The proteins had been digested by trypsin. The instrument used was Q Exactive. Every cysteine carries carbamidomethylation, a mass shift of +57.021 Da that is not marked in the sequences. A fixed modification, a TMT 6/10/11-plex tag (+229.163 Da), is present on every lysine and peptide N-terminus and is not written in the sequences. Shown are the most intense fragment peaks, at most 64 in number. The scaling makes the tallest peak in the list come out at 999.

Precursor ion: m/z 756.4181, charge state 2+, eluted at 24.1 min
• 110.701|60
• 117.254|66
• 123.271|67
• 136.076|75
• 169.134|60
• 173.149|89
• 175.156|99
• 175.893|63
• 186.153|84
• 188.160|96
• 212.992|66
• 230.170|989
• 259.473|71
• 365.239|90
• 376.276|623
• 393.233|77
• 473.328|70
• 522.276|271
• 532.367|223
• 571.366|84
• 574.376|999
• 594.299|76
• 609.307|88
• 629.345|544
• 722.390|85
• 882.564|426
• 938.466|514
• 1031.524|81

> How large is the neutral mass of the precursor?
Neutral mass: 1510.822 Da; formula: (m/z − 1.00728) × 2.

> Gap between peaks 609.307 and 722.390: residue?
The interval measures 113.083 and matches leucine or isoleucine (L/I), residue mass 113.084.

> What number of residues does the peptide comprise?
The peptide has 9 residues.

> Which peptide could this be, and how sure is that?
YESLTDPTK [99%]

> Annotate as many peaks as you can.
{"y3": 574.376, "whole tag": 230.170, "y1": 376.276, "b6": 938.466, "b2": 522.276, "a1": 365.239, "b3": 609.307, "b4": 722.390, "b1": 393.233, "imm Y": 136.076}